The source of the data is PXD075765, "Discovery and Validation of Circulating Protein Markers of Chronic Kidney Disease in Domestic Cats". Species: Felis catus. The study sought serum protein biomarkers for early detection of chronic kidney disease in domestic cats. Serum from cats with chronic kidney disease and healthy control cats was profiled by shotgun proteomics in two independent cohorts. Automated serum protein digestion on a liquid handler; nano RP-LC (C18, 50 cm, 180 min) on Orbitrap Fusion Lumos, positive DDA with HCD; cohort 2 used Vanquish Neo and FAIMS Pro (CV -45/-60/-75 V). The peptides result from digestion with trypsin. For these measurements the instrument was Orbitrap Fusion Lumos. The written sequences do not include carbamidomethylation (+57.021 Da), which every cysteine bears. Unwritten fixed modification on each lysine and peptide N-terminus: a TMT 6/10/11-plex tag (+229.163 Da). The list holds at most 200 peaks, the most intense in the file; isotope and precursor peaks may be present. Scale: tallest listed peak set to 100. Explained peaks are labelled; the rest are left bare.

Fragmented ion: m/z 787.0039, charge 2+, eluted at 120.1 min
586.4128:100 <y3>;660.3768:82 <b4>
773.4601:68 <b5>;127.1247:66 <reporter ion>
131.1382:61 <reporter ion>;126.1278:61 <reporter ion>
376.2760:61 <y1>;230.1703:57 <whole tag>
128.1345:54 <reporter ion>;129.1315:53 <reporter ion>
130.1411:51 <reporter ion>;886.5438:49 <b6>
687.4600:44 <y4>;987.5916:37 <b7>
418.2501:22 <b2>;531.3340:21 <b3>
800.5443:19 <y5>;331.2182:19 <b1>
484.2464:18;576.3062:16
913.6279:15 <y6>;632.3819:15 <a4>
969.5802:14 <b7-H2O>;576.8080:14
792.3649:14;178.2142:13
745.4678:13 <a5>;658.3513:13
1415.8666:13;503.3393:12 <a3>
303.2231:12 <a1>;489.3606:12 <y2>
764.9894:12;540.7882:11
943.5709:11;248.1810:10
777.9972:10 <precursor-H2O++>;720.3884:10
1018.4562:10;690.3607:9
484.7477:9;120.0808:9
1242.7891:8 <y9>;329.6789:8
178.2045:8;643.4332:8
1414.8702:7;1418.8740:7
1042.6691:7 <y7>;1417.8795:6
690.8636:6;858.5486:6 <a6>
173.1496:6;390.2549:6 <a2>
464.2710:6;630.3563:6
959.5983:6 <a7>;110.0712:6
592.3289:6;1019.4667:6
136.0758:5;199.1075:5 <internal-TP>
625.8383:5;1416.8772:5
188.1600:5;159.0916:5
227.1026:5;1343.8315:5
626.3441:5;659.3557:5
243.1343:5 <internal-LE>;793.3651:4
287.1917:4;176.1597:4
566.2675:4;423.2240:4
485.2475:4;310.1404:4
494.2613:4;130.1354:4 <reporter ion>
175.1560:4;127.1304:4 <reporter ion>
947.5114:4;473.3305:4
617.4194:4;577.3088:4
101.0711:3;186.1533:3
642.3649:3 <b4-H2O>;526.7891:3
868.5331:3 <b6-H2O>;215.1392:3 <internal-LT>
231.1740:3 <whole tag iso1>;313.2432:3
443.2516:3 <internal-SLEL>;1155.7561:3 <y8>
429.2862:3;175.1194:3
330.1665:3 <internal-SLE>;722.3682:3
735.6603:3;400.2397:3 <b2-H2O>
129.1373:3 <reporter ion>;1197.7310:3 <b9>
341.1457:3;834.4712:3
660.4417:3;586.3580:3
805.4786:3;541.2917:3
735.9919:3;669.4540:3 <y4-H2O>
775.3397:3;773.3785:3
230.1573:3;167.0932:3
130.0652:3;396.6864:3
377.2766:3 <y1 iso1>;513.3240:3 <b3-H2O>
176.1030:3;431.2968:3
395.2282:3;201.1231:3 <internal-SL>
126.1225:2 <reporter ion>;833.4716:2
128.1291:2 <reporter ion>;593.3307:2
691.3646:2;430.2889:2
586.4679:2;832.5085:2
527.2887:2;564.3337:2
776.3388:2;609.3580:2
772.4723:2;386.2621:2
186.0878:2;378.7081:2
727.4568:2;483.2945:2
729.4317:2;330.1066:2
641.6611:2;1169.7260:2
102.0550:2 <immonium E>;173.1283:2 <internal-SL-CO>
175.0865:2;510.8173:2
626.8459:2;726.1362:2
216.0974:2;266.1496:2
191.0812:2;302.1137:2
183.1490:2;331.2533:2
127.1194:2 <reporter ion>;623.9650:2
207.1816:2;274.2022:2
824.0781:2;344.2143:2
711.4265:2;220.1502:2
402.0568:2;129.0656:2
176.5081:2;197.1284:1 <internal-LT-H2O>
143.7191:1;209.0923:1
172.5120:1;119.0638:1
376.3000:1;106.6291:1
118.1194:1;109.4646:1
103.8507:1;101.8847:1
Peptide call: TSLELLTPLK [0.99]
Modified residues: only the fixed ones | Monoisotopic mass: 1571.9904 Da | Mass error: +1.8 ppm | Matched intensity: 68% | Cleavages seen: 9 of 9 | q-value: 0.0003 | Protein's organism: Felis catus | Precursor neutral mass: 1571.993 Da